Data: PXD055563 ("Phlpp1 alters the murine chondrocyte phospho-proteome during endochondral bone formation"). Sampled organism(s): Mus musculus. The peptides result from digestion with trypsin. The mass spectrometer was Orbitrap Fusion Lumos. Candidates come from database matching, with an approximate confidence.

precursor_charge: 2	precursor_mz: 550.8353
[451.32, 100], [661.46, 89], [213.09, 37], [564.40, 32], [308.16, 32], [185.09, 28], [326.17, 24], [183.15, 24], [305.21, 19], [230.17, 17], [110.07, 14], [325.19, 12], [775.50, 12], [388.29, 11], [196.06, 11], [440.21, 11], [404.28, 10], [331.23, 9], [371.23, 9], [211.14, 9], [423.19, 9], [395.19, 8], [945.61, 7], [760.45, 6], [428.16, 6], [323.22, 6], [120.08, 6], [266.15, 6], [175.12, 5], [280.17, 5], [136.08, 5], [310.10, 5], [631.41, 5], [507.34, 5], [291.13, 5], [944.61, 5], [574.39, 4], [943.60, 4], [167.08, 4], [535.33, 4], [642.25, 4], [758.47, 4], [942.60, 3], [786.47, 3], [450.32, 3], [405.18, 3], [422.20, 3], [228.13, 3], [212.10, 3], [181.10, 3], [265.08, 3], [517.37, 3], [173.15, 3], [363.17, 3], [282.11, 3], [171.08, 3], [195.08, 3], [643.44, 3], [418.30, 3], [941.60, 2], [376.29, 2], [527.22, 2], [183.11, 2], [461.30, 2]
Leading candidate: DPLNPIK[+304.2071] (98%)
Mods: a TMTpro tag on K7; Calculated mass: 1099.6562 Da; Precursor mass error: -0.1 ppm; Intensity explained: 66%; Bonds covered: 5 of 6; Protein: Inorganic pyrophosphatase (Ppa1, Q9D819); Measured neutral mass: 1099.656 Da
Matched peaks:
183.15  int. PL-CO
185.09  a2
195.08  b2-H2O
211.14  int. PL
212.10  int. NP
213.09  b2
228.13  int. LN
305.21  tag ion
308.16  b3-H2O
325.19  int. PLN
326.17  b3
422.20  b4-H2O
423.19  b4-NH3
440.21  b4
451.32  y1
564.40  y2
643.44  y3-H2O
661.46  y3
758.47  y4-NH3
775.50  y4